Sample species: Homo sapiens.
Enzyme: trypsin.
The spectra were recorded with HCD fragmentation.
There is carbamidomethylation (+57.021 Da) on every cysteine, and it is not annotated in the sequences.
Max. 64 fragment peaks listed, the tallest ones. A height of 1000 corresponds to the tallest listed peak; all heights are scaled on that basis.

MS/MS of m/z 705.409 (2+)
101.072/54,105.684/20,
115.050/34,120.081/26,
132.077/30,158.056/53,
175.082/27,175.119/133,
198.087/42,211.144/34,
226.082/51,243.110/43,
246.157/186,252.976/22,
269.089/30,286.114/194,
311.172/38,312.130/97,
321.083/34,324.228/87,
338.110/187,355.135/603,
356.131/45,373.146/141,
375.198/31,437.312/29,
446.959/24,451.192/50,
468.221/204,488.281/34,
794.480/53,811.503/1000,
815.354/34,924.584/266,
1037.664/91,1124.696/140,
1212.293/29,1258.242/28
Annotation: 175.119 [y1 +R]; 246.157 [y2 +A]; 375.198 [y3 +E]; 488.281 [y4 +L]; 811.503 [y7 +PLL]; 924.584 [y8 +I]; 1037.664 [y9 +L]; 1124.696 [y10 +S]; 158.056 [b1 +[+43.0058]-N]; 286.114 [b2 +Q]; 373.146 [b3 +S]; 794.480 [y7-NH3]; 269.089 [b2-NH3]; 355.135 [b3-H2O]; 468.221 [b4-H2O]; 211.144 [int IP]; 324.228 [int LIP]; 437.312 [int LIPL]; 101.072 [imm Q]
Peptide candidates:
1. [+43.0058]-NQSLIPLLLEAR, 0.99
Modified residues: carbamylation on the N-terminus | Protein match: Ankyrin repeat domain-containing protein 22 (ANKRD22, Q5VYY1) | Position in protein: 147-158 | Neutral mass: 1408.803 Da | Residues whose order the peaks leave open: P6-L8